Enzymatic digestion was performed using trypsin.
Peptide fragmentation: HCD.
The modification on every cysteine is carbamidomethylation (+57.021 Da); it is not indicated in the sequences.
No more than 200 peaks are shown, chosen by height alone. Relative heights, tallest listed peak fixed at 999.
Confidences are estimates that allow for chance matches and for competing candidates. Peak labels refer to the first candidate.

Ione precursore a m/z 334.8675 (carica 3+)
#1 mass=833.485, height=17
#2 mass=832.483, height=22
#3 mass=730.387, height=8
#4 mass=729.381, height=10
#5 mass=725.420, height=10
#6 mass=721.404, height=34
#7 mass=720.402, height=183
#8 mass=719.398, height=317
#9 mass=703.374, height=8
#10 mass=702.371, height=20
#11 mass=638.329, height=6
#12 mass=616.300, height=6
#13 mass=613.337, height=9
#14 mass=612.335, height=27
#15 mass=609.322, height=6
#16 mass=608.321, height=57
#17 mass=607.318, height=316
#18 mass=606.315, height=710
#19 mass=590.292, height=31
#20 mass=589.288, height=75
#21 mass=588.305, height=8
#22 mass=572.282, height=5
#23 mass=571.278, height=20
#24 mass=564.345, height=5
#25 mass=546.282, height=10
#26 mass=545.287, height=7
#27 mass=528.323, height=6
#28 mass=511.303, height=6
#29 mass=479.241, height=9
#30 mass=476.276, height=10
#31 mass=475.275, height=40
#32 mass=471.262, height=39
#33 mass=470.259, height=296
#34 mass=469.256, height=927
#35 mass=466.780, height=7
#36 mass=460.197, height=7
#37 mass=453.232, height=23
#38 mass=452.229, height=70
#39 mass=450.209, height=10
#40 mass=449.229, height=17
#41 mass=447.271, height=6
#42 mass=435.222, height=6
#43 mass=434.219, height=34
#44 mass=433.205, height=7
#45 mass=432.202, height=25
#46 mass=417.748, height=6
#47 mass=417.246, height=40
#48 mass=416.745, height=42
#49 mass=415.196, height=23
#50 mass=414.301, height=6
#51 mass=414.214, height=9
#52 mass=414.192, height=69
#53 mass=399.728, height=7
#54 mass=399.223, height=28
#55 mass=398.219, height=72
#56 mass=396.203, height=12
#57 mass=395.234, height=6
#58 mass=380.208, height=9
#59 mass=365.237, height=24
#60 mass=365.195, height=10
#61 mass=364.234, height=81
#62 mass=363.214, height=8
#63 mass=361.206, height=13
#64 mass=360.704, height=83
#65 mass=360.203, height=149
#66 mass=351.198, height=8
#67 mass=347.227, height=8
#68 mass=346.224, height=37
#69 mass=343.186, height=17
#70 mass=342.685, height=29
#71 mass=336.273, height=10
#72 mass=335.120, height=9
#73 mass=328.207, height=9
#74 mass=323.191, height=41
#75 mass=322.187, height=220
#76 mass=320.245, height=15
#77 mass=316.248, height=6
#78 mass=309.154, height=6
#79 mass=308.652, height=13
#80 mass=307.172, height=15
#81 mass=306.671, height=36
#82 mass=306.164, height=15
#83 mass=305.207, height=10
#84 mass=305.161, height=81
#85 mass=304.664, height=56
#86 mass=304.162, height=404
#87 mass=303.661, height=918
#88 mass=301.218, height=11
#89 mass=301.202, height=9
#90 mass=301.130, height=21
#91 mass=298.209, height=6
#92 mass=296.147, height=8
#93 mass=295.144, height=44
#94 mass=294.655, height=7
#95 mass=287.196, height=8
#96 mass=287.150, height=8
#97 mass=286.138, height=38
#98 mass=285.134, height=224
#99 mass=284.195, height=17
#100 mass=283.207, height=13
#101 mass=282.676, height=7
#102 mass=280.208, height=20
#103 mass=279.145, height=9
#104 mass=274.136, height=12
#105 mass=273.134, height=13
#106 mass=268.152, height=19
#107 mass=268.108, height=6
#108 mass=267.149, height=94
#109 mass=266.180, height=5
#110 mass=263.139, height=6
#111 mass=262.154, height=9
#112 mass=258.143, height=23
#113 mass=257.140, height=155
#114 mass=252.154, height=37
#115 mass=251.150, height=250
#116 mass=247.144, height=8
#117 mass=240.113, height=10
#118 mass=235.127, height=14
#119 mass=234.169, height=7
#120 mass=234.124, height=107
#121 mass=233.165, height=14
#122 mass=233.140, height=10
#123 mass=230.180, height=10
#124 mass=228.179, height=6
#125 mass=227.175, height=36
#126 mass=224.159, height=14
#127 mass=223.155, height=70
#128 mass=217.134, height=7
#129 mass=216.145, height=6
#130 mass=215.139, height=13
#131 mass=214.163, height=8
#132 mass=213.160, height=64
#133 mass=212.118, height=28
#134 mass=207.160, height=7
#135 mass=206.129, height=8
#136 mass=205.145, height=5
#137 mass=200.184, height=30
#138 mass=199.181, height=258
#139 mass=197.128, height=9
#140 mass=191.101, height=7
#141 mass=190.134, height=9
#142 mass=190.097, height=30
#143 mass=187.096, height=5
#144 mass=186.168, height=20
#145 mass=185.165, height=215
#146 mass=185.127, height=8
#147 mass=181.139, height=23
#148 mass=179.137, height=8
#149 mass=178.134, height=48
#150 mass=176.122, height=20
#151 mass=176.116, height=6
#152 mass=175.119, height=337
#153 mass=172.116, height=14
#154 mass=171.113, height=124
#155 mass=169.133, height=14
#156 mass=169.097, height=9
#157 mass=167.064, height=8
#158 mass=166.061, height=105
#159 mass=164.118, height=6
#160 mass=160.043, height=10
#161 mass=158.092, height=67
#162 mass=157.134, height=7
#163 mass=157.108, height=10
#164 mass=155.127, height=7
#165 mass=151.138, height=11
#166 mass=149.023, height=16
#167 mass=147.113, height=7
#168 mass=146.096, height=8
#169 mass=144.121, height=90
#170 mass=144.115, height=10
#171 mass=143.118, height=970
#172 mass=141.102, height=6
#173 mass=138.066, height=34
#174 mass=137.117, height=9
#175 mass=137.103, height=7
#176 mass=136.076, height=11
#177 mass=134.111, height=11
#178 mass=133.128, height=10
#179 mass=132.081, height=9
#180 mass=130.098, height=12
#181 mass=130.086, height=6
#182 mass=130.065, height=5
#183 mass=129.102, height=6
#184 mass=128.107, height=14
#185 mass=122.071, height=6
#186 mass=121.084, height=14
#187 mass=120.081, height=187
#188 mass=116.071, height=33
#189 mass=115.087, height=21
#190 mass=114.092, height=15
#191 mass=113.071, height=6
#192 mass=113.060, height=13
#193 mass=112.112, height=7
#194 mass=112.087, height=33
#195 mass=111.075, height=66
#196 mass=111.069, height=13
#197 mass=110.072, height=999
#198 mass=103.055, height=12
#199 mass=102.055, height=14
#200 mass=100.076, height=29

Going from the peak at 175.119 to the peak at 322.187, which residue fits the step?
A difference of 147.068 is observed; it matches phenylalanine (F), residue mass 147.068.

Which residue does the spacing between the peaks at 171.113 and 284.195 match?
Between the peaks lies a gap of 113.082, matching leucine or isoleucine (L/I), for which the residue mass is 113.084.

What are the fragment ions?
110.072  immonium H
111.075  immonium H iso1
112.087  immonium R-NH3
120.081  immonium F
121.084  immonium F iso1
143.118  a2
144.121  a2 iso1
157.108  y1-H2O
158.092  y1-NH3
171.113  b2
172.116  b2 iso1
175.119  y1
176.122  y1 iso1
185.165  int. VI-CO
186.168  int. VI-CO iso1
199.181  int. IL-CO
200.184  int. IL-CO iso1
213.160  int. VI
214.163  int. VI iso1
223.155  int. LH-CO
224.159  int. LH-CO iso1
227.175  int. IL
228.179  int. IL iso1
251.150  int. LH
252.154  int. LH iso1
257.140  int. HF-CO
258.143  int. HF-CO iso1
267.149  int. FF-CO
268.152  int. FF-CO iso1
284.195  b3
285.134  int. HF
286.138  int. HF iso1
295.144  int. FF
296.147  int. FF iso1
303.661  y4^2
304.162  y4^2 iso1
304.664  y4^2 iso2
305.161  y2-NH3
306.164  y2-NH3 iso1
322.187  y2
323.191  y2 iso1
360.203  y5^2
360.704  y5^2 iso1
361.206  y5^2 iso2
364.234  int. ILH
365.237  int. ILH iso1
398.219  int. LHF
399.223  int. LHF iso1
416.745  y6^2
417.246  y6^2 iso1
417.748  y6^2 iso2
432.202  int. HFF
433.205  int. HFF iso1
452.229  y3-NH3
453.232  y3-NH3 iso1
469.256  y3
470.259  y3 iso1
471.262  y3 iso2
511.303  int. ILHF
545.287  int. LHFF
588.305  y4-H2O
589.288  y4-NH3
590.292  y4-NH3 iso1
606.315  y4
607.318  y4 iso1
608.321  y4 iso2
609.322  y4 iso3
702.371  y5-NH3
703.374  y5-NH3 iso1
719.398  y5
720.402  y5 iso1
721.404  y5 iso2
832.483  y6
833.485  y6 iso1

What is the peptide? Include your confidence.
AVILHFFR (prob. 0.99)

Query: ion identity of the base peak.
The identity of the m/z 110.072 peak is immonium H: the immonium ion of histidine.

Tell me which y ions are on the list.
y1, y2, y3, y4, y5 and y6.

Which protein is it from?
Retrotransposon-like protein 1 (RTL1, A6NKG5), residues 1074 to 1081.

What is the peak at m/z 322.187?
Ion: y2. m/z: 322.187. Corresponds to the last 2 residues (FR), charge 1+.